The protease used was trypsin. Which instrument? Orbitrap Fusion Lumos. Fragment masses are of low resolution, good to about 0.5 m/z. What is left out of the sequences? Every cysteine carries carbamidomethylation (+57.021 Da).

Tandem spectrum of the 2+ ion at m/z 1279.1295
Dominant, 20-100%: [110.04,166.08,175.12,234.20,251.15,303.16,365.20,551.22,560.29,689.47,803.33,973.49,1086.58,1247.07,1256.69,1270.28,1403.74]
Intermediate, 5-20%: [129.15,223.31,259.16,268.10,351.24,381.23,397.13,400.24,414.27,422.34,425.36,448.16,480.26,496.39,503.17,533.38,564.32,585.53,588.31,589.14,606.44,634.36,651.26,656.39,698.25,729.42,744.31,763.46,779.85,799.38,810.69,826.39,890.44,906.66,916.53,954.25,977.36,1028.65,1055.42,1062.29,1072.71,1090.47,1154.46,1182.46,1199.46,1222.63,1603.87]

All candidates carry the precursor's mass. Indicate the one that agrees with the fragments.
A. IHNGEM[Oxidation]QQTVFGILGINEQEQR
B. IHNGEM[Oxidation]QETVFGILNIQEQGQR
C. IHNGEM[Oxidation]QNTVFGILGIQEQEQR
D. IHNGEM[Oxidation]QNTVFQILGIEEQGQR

Option: A; peptide: IHNGEM[Oxidation]QQTVFGILGINEQEQR. The b and y ions that match come to 23 for A, 11 for B, 14 for C and 13 for D.

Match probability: 99%
Fragment assignments:
m/z 110.04: H immonium
m/z 175.12: y1
m/z 223.31: a2
m/z 251.15: b2
m/z 303.16: y2
m/z 365.20: b3
m/z 414.27: y3-H2O
m/z 422.34: b4
m/z 533.38: b5-H2O
m/z 551.22: b5
m/z 560.29: y4
m/z 651.26: b11^2
m/z 689.47: y5
m/z 698.25: b6
m/z 803.33: y6
m/z 826.39: b7
m/z 916.53: y7
m/z 973.49: y8
m/z 1055.42: b9
m/z 1086.58: y9
m/z 1154.46: b10
m/z 1222.63: y21^2
m/z 1256.69: y11
m/z 1270.28: parent-H2O^2
m/z 1403.74: y12
m/z 1603.87: y14